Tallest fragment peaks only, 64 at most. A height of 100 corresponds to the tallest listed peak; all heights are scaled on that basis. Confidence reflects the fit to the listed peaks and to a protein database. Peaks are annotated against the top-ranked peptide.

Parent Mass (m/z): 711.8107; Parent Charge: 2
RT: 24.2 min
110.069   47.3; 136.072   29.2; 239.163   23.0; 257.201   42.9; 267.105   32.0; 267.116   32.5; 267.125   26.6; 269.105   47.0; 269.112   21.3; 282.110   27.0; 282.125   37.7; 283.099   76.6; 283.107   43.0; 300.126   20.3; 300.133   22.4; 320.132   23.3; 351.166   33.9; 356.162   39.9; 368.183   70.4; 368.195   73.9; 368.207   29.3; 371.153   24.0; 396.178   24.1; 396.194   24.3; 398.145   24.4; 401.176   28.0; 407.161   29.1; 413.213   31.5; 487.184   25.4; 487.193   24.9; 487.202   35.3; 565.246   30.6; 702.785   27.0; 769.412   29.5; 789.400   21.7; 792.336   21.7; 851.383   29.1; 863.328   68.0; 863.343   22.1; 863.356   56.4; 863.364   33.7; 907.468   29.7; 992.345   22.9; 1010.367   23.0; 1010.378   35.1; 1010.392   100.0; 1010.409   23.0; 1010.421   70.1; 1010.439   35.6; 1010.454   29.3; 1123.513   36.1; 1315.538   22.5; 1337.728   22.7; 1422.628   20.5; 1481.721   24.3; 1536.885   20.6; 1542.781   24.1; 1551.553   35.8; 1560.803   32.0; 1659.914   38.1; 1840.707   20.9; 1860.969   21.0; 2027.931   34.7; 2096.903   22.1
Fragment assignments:
  356.162 y3 +HEA
  487.193 y4 +M
  863.343 y8
  1010.409 y9 +F
  1123.513 y10 +I
  300.133 b3 +QGN
  413.213 b4 +I
  282.125 b3-H2O
  283.107 b3-NH3
  396.194 b4-NH3
  1315.538 b12-H2O
  1422.628 p
  110.069 H immonium
Proposed sequence: QGNIFSCSVMHEA
Estimated confidence: good, 90%
Lower-ranked matches: none
Modifications: none | Monoisotopic mass: 1421.6068 Da | Error: +0.1 ppm | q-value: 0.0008 | Protein: Immunoglobulin heavy constant gamma 3 (IGHG3, P01860) | Precursor neutral mass: 1421.607 Da | Order not shown by the fragments: Q1-N3, S6-V9, H11-A13

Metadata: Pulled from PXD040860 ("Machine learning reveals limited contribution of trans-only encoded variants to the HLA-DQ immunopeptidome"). Organism: Homo sapiens. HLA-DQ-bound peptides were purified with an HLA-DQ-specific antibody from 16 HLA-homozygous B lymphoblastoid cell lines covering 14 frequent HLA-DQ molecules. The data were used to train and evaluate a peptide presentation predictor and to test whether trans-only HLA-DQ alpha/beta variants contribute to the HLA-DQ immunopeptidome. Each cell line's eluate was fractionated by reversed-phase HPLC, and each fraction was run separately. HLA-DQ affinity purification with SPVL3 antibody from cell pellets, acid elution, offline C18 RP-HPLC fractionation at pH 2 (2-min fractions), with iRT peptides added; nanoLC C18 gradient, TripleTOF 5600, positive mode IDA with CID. Sample details: run type: fraction series; strain: IHW09052; material: HLA-homozygous B lymphoblastoid cells; medium: RPMI with 15% fetal bovine serum and sodium pyruvate; extract: HLA-DQ-bound peptides (SPVL3 antibody affinity eluate); fraction: RP-HPLC fraction 22. Undigested sample; no protease applied. Instrument used: TripleTOF 5600.